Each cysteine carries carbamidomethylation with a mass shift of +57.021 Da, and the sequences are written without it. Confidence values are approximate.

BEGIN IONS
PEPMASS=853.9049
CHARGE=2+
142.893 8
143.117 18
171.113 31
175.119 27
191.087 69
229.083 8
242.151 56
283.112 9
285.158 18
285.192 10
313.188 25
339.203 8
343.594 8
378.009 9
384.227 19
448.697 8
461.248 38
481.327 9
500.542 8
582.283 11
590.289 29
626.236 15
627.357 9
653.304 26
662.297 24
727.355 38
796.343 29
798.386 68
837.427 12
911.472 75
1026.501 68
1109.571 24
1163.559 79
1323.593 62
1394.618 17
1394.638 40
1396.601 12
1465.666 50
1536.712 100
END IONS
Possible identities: {"AVAAACHDLAHETAGGR": "near certain"}
Mods: only the fixed ones | Theoretical neutral mass: 1705.7955 Da | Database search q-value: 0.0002 | Protein: Acetoin utilization protein AcuC (acuC, A0ABY3Z372) | Taxon: Streptomyces rimosus | Stretches of unproven order: A1-V2, T13-G16
Fragment ions: 1536.712 y15 | 1163.559 y11 | 911.472 y9 | 1026.501 y10 | 798.386 y8 | 1323.593 y12 | 242.151 b3 | 1465.666 y14 | 727.355 y7 | 461.248 y5 | 171.113 b2 | 796.343 b8 | 590.289 y6 | 175.119 y1 | 313.188 b4 | 662.297 y12²⁺ | 384.227 b5 | 143.117 a2 | 1394.618 y13 | 582.283 y11²⁺ | 285.192 a4

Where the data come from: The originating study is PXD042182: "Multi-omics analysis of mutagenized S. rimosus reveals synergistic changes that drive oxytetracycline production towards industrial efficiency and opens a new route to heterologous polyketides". organism=Streptomyces rimosus subsp. rimosus. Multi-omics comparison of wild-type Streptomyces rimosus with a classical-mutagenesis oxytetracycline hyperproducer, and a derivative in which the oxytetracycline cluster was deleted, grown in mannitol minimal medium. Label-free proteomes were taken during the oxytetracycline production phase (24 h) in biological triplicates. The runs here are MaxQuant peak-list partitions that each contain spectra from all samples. Recorded for this sample: material: cells. Digestion enzyme: trypsin. Instrument: Q Exactive HF. The peak lists were processed by MaxQuant, which moves fragments of known charge to their 1+ m/z.